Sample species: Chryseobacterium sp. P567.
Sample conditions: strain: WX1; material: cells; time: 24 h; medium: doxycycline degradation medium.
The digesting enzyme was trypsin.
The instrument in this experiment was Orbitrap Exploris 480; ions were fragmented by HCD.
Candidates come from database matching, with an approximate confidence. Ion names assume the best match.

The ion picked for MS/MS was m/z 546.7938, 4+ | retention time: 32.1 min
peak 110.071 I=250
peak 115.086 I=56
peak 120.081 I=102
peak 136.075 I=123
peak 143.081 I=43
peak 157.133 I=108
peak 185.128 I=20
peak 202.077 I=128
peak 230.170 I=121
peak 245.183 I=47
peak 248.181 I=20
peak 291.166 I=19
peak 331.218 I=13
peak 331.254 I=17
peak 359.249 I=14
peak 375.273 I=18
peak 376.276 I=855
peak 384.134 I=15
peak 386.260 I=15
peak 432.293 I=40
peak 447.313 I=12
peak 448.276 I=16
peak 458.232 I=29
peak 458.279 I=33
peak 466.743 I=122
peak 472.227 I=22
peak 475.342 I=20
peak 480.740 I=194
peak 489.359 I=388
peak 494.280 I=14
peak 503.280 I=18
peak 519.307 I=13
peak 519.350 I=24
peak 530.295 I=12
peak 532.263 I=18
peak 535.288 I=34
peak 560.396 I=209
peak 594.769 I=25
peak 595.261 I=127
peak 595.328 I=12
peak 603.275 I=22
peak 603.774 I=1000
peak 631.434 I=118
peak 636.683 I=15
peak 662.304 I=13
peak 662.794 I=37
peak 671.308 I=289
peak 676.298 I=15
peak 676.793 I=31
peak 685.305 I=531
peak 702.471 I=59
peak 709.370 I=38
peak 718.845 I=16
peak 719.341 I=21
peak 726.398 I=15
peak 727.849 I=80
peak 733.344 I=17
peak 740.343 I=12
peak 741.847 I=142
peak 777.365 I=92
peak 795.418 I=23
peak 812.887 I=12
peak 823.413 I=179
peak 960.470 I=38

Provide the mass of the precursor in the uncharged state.
That works out to 2183.146 Da: (m/z − 1.00728) × 4.

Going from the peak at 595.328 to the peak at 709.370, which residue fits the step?
The distance between the peaks is 114.042, which fits the residue mass of asparagine (N), 114.043.

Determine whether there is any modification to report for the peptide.
Yes (a TMT 6/10/11-plex tag on the N-terminus and a TMT 6/10/11-plex tag on K15).

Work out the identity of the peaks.
376.276	y_1 +K[TMT6plex]
489.359	y_2 +I
245.183	y_2^2
560.396	y_3 +A
631.434	y_4 +A
702.471	y_5 +A
795.418	y_12^2
331.218	b_1 +[TMT6plex]-T
494.280	b_2 +Y
595.328	b_3 +T
709.370	b_4 +N
823.413	b_5 +N
960.470	b_6 +H
480.740	b_6^2
603.774	b_8^2 +MD
685.305	b_9^2 +Y
741.847	b_10^2 +I
777.365	b_11^2 +A
812.887	b_12^2 +A
359.249	y_1-NH3
472.227	b_6-NH3^2
594.769	b_8-H2O^2
595.261	b_8-NH3^2
676.298	b_9-H2O^2
676.793	b_9-NH3^2
115.086	int. AA-CO
143.081	int. AA
157.133	int. IA-CO
185.128	int. IA
384.134	int. HMD
110.071	imm(H)
136.075	imm(Y)
230.170	cleaved tag

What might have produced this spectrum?
[TMT6plex]-TYTNNHMDYIAAAIK[TMT6plex] - confident, 99%